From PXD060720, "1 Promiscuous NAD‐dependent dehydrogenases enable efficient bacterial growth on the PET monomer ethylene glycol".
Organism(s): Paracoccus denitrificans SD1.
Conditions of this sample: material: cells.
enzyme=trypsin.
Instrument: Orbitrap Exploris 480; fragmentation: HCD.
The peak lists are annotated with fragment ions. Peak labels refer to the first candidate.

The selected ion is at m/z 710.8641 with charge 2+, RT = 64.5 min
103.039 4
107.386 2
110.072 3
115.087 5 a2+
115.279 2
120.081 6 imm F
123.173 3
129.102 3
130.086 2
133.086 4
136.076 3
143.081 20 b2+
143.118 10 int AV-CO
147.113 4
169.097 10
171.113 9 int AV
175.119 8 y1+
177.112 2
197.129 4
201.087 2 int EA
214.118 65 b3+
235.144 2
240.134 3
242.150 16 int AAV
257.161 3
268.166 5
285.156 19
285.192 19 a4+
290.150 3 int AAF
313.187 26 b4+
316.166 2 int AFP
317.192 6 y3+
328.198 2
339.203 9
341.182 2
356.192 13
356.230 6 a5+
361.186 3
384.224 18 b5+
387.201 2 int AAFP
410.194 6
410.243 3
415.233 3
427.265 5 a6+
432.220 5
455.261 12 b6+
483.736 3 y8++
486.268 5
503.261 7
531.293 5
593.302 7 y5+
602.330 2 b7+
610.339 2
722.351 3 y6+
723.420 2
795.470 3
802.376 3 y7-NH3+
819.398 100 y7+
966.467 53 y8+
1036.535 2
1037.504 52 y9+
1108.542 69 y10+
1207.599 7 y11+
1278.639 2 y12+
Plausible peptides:
#1 AAAVAAFPEFEAAR 99%
Elemental formula: C65H97N17O19; Calculated monoisotopic mass: 1419.7147 Da; Error: -0.7 ppm; Protein: Iron-sulfur cluster binding protein (Pden_2925, A1B665); Residues: 38-51; Organism: Paracoccus denitrificans; Measured neutral mass: 1419.714 Da